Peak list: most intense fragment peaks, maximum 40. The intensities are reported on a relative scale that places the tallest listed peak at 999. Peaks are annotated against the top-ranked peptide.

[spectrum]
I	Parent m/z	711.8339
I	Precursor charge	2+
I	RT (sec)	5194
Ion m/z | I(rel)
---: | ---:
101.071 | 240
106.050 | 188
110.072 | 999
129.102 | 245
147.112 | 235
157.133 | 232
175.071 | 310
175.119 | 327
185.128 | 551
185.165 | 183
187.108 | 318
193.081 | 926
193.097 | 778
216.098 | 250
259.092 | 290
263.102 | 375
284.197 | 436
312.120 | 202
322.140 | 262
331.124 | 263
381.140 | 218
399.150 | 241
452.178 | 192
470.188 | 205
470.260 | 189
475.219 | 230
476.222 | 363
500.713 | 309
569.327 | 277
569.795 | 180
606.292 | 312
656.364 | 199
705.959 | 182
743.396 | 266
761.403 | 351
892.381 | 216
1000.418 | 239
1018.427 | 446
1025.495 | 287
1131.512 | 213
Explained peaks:
106.050 → y1 +S
193.081 → y2 +S
761.403 → y8
259.092 → b2 +EE
1018.427 → b11
1131.512 → b12 +L
175.071 → y2-18
743.396 → y8-18
312.120 → b3-18
399.150 → b4-18
470.188 → b5-18
1000.418 → b11-18
470.260 → internal PTTGL
569.327 → internal PTTGLV
First choice: EEASASSPTTGLVSS
Confidence in the match: 90%
Also possible: none
Modifications: none | Molecular formula: C57H95N15O27 | Theoretical neutral mass: 1421.6522 Da | Mass error: +0.7 ppm | Matched intensity: 34% | Cleavages seen: 6 of 14 | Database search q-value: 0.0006

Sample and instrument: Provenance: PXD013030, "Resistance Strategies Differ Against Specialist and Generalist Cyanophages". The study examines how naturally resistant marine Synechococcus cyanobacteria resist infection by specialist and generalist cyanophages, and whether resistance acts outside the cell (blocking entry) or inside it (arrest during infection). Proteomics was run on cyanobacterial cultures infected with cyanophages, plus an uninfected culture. Recorded for this sample: organism: Synechococcus; treatment: cyanophage infection. Proteins were subjected to digestion with trypsin. Which instrument and fragmentation? Q Exactive and HCD.